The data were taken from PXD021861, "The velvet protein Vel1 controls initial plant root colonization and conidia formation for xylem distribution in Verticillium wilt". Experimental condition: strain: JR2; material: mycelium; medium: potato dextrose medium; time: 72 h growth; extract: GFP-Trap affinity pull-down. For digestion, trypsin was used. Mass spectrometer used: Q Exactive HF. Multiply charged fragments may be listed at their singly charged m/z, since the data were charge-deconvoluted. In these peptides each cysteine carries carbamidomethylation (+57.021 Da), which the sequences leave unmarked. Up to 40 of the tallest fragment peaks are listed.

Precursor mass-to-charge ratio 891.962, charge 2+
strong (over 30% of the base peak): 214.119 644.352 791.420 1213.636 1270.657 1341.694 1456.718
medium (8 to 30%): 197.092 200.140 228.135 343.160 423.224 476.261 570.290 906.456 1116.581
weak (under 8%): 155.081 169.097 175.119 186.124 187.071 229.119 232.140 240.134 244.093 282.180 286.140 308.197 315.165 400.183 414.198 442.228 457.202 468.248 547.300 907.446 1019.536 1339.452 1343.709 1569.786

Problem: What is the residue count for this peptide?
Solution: It has 17 residues.

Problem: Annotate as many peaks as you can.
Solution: 155.08 = internal GP | 169.10 = internal PA | 175.12 = y1 | 186.12 = a2 | 187.07 = internal DA | 197.09 = b2-NH3 | 200.14 = internal NI-CO | 214.12 = b2 | 228.14 = internal NI | 229.12 = internal ID | 232.14 = y2 | 244.09 = internal DAG | 308.20 = internal PPL | 343.16 = internal NID | 414.20 = internal NIDA | 423.22 = internal PPLD | 442.23 = b4 | 476.26 = y4 | 547.30 = y5 | 570.29 = b6 | 644.35 = y6 | 791.42 = y7 | 906.46 = y8 | 1019.54 = y9 | 1116.58 = y10 | 1213.64 = y11 | 1270.66 = y12 | 1341.69 = y13 | 1456.72 = y14

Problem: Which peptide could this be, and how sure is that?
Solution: VNIDAGPPLDFPAPFGR
Estimated confidence: 0.99

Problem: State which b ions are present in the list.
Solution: b2, b4 and b6.

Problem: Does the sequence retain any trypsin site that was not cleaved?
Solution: There are none.

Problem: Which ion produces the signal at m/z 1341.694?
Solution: At m/z 1341.694: y13, corresponding to the last 13 residues (AGPPLDFPAPFGR), charge 1+.

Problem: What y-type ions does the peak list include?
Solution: y1, y2, y4, y5, y6, y7, y8, y9, y10, y11, y12, y13 and y14.